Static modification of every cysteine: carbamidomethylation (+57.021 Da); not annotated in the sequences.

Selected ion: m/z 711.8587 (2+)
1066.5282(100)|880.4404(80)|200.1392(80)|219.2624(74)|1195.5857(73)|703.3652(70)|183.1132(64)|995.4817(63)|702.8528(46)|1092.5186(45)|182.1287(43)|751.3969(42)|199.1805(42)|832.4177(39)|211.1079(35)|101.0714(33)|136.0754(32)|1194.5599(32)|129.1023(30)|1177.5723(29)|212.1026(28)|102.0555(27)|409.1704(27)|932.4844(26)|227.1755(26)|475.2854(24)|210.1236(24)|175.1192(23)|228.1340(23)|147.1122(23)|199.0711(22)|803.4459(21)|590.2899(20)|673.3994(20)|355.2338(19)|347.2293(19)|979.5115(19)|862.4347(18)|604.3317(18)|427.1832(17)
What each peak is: 147.1122 (y1 +K), 347.2293 (y3 +SL), 475.2854 (y4 +Q), 604.3317 (y5 +E), 751.3969 (y6 +F), 880.4404 (y7 +E), 979.5115 (y8 +V), 1066.5282 (y9 +S), 1195.5857 (y10 +E), 228.1340 (b2 +QV), 129.1023 (y1-H2O), 862.4347 (y7-H2O), 1177.5723 (y10-H2O), 210.1236 (b2-H2O), 211.1079 (b2-NH3), 427.1832 (b4-NH3), 101.0714 (a1), 200.1392 (a2), 702.8528 (precursor-H2O++), 102.0555 (imm E)
Best hit: QVESVEFEQSLK
Estimated confidence: 0.99
PTMs: none
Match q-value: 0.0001
Measured neutral mass: 1421.703 Da
Stretches of unproven order: Q1-V2, S10-L11

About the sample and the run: The sample derives from Drosophila melanogaster. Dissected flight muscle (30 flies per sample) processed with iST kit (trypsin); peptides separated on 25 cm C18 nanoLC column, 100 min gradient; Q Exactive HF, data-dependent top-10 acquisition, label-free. Experimental condition: material: flight muscle. Cleavage enzyme: trypsin. For these measurements the instrument was Q Exactive HF and fragmentation was done by HCD.